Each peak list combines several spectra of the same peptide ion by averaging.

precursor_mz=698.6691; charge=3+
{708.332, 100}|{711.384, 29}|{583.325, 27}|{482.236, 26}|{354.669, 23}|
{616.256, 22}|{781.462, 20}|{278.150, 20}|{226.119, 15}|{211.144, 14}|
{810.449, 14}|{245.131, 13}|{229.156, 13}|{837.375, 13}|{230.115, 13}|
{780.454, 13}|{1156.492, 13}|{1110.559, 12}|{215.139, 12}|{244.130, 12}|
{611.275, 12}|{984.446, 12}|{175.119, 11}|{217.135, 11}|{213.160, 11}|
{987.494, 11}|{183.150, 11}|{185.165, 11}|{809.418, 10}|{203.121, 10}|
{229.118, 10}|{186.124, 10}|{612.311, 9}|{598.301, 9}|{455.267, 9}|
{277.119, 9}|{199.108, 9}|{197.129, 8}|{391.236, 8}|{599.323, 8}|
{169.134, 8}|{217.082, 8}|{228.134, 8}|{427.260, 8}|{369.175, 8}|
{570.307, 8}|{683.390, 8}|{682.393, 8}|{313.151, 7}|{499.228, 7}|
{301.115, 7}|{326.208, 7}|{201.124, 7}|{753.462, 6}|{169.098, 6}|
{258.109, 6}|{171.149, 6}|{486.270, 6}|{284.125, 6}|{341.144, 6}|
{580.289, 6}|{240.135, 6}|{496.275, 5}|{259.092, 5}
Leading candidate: VPQSWIVQGDFEPESGYR
Estimated confidence: secure
Theoretical neutral mass: 2092.9854 Da
Peak assignments: 708.332: y6; 711.384: b6; 482.236: y4; 354.669: y6++; 810.449: b7; 837.375: y7; 1156.492: y10; 1110.559: b10; 611.275: y5; 984.446: y8; 175.119: y1; 612.311: int(PQSWI); 598.301: b5; 197.129: b2; 169.134: a2; 570.307: a5; 683.390: a6; 313.151: int(PQS); 499.228: int(PQSW); 301.115: int(QGD); 486.270: int(SWIV); 580.289: b5-H2O

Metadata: The sample analysed here came from Escherichia coli. Note that fragmentation was by HCD.